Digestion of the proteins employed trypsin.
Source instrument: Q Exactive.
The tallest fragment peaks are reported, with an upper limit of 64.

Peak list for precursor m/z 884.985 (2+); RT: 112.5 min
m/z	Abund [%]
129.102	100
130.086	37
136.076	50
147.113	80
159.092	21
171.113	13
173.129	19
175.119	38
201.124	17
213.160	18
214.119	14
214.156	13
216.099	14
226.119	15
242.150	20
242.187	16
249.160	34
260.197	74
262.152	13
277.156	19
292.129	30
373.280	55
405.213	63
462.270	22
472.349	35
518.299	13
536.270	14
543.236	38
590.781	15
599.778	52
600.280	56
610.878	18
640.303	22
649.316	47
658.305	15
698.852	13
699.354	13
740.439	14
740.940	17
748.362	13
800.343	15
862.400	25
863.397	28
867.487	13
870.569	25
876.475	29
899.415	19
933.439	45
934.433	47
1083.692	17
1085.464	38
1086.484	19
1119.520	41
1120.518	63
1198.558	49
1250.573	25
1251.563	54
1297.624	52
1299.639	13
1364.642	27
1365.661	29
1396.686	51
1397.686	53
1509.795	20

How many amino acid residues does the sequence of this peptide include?
The peptide is 17 residues long.

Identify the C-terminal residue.
Lysine (K)

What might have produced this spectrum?
GTMTTGHNVADLVVILK (almost certain, 99%)

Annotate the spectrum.
y1-H2O = 129.102, y1 = 147.113, y2 = 260.197, b12^2+ isotope = 600.280, y3 = 373.280, b14 isotope = 1397.686, b13 = 1297.624, b12^2+ = 599.778, b14 = 1396.686, b12 = 1198.558, b13^2+ = 649.316, b11^2+ = 543.236, b11 = 1085.464, y1-NH3 = 130.086, y4 = 472.349, precursor-NH3^2+ = 876.475, y8 = 870.569, b13-H2O^2+ = 640.303, b15 = 1509.795, b9 = 899.415, LV internal = 213.160, y11^2+ = 610.878, y10 = 1083.692, y14^2+ isotope = 740.940, y2-H2O = 242.187, b8 = 800.343, b12-H2O^2+ = 590.781, NV internal = 214.119, y14^2+ = 740.439, b14^2+ isotope = 699.354, VA internal = 171.113, b14^2+ = 698.852

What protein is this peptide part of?
Interleukin enhancer-binding factor 2 (ILF2, Q12905, Homo sapiens), residues 111 to 127.